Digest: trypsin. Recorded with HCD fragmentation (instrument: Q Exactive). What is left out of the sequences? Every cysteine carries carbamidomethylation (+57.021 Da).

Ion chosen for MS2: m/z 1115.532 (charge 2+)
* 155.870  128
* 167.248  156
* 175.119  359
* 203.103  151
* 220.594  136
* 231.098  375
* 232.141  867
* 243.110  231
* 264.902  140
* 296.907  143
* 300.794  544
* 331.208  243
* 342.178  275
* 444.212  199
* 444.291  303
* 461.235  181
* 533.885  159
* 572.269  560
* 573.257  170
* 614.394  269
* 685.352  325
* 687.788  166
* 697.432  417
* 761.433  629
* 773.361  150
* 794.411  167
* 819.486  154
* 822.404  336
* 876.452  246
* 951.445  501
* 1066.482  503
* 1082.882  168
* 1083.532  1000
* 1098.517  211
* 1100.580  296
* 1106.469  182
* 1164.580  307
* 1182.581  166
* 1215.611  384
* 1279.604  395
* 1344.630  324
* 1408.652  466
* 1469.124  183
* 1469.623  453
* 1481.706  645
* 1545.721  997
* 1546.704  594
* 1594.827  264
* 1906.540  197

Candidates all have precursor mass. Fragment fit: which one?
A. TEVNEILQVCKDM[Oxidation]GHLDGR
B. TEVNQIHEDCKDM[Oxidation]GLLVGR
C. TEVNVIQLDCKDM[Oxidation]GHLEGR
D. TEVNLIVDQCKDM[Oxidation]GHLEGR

Answer B: TEVNQIHEDCKDM[Oxidation]GLLVGR.

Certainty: almost certain, 99%
Explained peaks: 175.12: y1 | 203.10: a2 | 231.10: b2 | 232.14: y2 | 243.11: int NQ | 331.21: y3 | 342.18: int VNQ | 444.21: b4 | 444.29: y4 | 572.27: b5 | 614.39: y6 | 685.35: b6 | 697.43: y7-CH4SO | 761.43: y7 | 773.36: y13(2+) | 794.41: a7 | 822.40: b7 | 876.45: y8 | 951.45: b8 | 1066.48: b9 | 1083.53: parent-CH4SO(2+) | 1100.58: y10-CH4SO | 1164.58: y10 | 1215.61: y11-CH4SO | 1279.60: y11 | 1408.65: y12 | 1469.62: b12 | 1481.71: y13-CH4SO | 1545.72: y13